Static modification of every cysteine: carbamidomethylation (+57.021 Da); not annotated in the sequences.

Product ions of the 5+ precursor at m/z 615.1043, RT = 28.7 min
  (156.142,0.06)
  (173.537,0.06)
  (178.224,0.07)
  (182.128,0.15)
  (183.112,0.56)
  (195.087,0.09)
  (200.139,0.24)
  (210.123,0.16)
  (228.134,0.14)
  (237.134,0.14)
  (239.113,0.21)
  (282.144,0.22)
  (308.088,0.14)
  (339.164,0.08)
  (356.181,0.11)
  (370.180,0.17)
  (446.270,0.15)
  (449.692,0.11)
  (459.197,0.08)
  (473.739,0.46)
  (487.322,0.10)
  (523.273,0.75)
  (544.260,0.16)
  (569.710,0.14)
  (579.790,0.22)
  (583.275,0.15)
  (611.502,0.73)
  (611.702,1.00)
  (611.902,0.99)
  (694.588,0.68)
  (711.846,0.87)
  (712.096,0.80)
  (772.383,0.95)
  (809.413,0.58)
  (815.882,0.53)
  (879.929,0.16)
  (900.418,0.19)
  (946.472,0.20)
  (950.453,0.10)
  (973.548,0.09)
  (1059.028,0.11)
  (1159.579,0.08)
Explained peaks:
- y4, 446.27
- y7 +AEY, 809.41
- y8 +H, 946.47
- y8++, 473.74
- y9++ +V, 523.27
- y14++, 815.88
- y14+++, 544.26
- y15++ +K, 879.93
- y19++, 1059.03
- y21+++ +PT, 772.38
- b2 +QV, 228.13
- b2-H2O, 210.12
- b3-NH3, 282.14
- b4-NH3, 339.16
- b7-H2O++, 370.18
- a2, 200.14
- p-H2O^5, 611.50
- p-NH3^5, 611.70
- int(GH), 195.09
- int(VH), 237.13
- int(TH), 239.11
- int(GYTH), 459.20
- p-NH3^5 iso1, 611.90
Ranked matches: {"QVAGYTHPTSGTIKFEGHDVHAEYASLR": "90%"}
Mods: none
Monoisotopic mass: 3070.4897 Da
Bonds covered: 9 of 27
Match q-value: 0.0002
Stretches of unproven order: Q1-V2, A3-H7, P8-T9, S10-I13, F15-D19, A22-Y24, A25-R28

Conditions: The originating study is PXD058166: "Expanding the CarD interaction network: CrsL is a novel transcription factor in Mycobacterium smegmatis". The sample under study is from Mycolicibacterium smegmatis. Experimental condition: material: cells; genotype: wild type (untagged); time: stationary phase (24 h); medium: Middlebrook 7H9 with 0.2% glycerol and 0.05% Tween 80; extract: anti-FLAG immunoprecipitation eluate. Digestion of the proteins employed trypsin. Fragmentation: HCD; instrument: Orbitrap Fusion Lumos.